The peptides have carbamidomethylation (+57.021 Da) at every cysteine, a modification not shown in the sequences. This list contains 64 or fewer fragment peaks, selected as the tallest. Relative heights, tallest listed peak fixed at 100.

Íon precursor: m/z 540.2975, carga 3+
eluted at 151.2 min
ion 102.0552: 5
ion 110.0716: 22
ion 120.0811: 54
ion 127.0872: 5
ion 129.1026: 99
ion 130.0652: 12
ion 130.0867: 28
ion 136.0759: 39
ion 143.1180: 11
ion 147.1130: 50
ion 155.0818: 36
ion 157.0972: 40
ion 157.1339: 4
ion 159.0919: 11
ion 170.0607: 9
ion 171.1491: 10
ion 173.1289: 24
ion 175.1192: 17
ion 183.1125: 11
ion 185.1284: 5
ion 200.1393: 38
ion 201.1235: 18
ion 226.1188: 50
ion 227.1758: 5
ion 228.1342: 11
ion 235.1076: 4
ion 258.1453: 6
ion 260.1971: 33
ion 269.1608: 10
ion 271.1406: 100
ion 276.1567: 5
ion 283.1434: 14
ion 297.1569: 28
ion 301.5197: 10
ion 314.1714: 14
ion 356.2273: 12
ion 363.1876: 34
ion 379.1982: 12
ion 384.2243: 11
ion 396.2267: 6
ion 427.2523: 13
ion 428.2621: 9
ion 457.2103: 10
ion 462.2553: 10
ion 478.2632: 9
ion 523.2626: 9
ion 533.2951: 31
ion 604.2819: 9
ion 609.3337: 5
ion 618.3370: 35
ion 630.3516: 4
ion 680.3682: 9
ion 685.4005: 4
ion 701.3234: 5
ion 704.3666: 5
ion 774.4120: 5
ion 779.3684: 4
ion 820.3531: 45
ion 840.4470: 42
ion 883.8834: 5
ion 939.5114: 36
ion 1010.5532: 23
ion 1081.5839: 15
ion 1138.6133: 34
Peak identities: 271.1406 is b3, 129.1026 is a2, 147.1130 is y1, 226.1188 is internal PGA, 840.4470 is y8, 157.0972 is b2, 200.1393 is internal NL-CO, 155.0818 is internal PG, 939.5114 is y9, 618.3370 is y13^2+, 1138.6133 is y12, 363.1876 is y3, 533.2951 is y5, 130.0867 is y1-NH3, 297.1569 is internal PGAA, 1010.5532 is y10, 1081.5839 is y11, 356.2273 is a4, 379.1982 is internal D(-h2o)LPA, 228.1342 is internal NL, 384.2243 is b4, 462.2553 is y4, 680.3682 is b8, 396.2267 is internal PGAAV, 258.1453 is y2-H2O, 127.0872 is internal PG-CO, 102.0552 is immonium E, 276.1567 is y2, 609.3337 is b7, 630.3516 is y6
First choice: GVNLPGAAVD(-h2o)LPAVSEK
P(correct): 85%
Not ruled out: something unlisted (confidence 15%)
Formula: C72H119N19O23
Calculated monoisotopic mass: 1617.8726 Da
Precursor error: -1.2 ppm
Share of listed intensity explained: 64%
Measured neutral mass: 1617.871 Da

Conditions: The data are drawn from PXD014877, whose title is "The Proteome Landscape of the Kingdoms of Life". enzyme=trypsin. Instrument and fragmentation method: Q Exactive, HCD.